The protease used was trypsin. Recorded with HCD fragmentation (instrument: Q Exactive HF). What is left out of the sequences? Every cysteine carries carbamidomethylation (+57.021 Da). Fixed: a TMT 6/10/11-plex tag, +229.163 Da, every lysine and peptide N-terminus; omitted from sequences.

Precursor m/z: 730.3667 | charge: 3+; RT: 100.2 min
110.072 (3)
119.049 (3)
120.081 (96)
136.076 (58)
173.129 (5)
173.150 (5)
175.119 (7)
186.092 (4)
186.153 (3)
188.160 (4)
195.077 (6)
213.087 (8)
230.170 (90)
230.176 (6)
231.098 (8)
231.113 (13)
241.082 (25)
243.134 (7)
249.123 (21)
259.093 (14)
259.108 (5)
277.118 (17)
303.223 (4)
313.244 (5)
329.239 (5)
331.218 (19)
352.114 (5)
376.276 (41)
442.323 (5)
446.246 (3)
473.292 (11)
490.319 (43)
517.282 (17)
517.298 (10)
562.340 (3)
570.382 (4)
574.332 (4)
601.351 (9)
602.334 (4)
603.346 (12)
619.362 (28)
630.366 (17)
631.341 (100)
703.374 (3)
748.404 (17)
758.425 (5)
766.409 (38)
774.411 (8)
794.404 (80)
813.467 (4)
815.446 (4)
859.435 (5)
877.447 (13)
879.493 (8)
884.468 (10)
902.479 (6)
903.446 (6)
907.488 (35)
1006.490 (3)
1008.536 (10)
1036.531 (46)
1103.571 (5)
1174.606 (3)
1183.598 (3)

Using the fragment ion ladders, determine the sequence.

Precursor record: m/z 730.3667 | charge 3+ | neutral mass 2188.078 Da.

y ladder (C-terminus first), start = water + proton (19.018):
y1 376.276: +357.258 = K(+229.16)
y2 490.319: +114.043 = N
y3 619.362: +129.043 = E
y4 748.404: +129.042 = E
y5 877.447: +129.043 = E
y6 1006.490: +129.043 = E
End of the y ladder to MH+: 1182.60 = a stretch of undetermined residues

b ladder from the N-terminus, baseline proton = 1.007:
b1 331.218: +330.211 = T with the terminal +229.16
b2 517.298: +186.080 = W
b3 631.341: +114.043 = N
b4 794.404: +163.063 = Y
b5 907.488: +113.084 = L/I
b6 1036.531: +129.043 = E
b7 1183.598: +147.067 = F

Spectrum assigned to TWNYLEFEEEENK (calc. 2188.073 Da). The mass differences alone cannot distinguish L from I.

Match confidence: 99%
Ions assigned: F immonium = 120.08 | Y immonium = 136.08 | whole tag = 230.17 | int(EE-CO) = 231.10 | int(EE-H2O) = 241.08 | int(LE) = 243.13 | int(EF-CO) = 249.12 | int(EE) = 259.09 | int(EF-H2O) = 259.11 | int(EF) = 277.12 | a1 = 303.22 | b1 = 331.22 | y1 = 376.28 | y2-NH3 = 473.29 | y2 = 490.32 | b2 = 517.30 | y3-H2O = 601.35 | y3-NH3 = 602.33 | a3 = 603.35 | y3 = 619.36 | b3 = 631.34 | y4 = 748.40 | a4 = 766.41 | b4 = 794.40 | y5-H2O = 859.44 | y5 = 877.45 | a5 = 879.49 | b5 = 907.49 | y6 = 1006.49 | a6 = 1008.54 | b6 = 1036.53 | b7 = 1183.60